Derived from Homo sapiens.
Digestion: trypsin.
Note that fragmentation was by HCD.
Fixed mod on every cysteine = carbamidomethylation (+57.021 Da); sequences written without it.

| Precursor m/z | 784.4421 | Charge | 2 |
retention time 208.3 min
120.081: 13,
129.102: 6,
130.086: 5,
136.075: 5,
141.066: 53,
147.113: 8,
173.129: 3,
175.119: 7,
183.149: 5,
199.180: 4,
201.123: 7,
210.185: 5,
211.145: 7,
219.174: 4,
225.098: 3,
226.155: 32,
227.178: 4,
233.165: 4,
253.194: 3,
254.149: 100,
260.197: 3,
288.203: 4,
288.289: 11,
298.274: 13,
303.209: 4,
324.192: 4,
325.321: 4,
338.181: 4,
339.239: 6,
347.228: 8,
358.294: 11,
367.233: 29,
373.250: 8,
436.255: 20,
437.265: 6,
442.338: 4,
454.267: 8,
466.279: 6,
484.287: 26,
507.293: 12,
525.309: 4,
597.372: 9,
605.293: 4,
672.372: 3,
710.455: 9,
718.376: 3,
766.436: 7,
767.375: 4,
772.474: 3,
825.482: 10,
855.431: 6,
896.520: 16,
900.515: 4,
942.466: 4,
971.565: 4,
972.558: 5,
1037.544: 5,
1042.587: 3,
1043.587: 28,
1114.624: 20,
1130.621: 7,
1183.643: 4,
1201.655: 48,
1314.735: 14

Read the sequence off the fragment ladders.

Taking the precursor at m/z 784.4421 with its charge of 2+, we get a neutral mass of 1566.870 Da.

y series | from C-terminus | start H2O + H+ (19.018):
y1 147.113: +128.095 = K
y2 260.197: +113.084 = L/I
y3 347.228: +87.031 = S
y4 484.287: +137.059 = H
y5 597.372: +113.085 = L/I
y6 710.455: +113.083 = L/I
y7 825.482: +115.027 = D
y8 896.520: +71.038 = A
y9 1043.587: +147.067 = F
y10 1114.624: +71.037 = A
y11 1201.655: +87.031 = S
y12 1314.735: +113.080 = L/I
Beyond the last y ion, up to the whole peptide (MH+): 253.14 = a gap that fits P + R (order open)

b series, N-terminal end first, starting from the mass of a proton (1.007):
b1 141.066: +140.059 = P with the terminal +43.01
b2 254.149: +113.083 = L/I
b3 367.233: +113.084 = L/I
b4 454.267: +87.034 = S
b6 672.372: +218.105 = a gap that fits A + F (order open)

Peptide matched to the spectrum: [Carbamyl]-PLLSAFADIIHSLK, computed mass 1566.877 Da. The mass differences alone cannot distinguish L from I.

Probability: 99%
Fragment matches: 120.081 Imm-F | 129.102 y1-H2O | 130.086 y1-NH3 | 141.066 b1 | 147.113 y1 | 173.129 internal LS-CO | 201.123 internal LS | 225.098 internal HS | 226.155 a2 | 254.149 b2 | 260.197 y2 | 338.181 internal IHS | 339.239 a3 | 347.228 y3 | 367.233 b3 | 436.255 b4-H2O | 454.267 b4 | 466.279 y4-H2O | 484.287 y4 | 507.293 b5-H2O | 597.372 y5 | 672.372 b6 | 710.455 y6 | 825.482 y7 | 896.520 y8 | 1043.587 y9 | 1114.624 y10 | 1183.643 y11-H2O | 1201.655 y11 | 1314.735 y12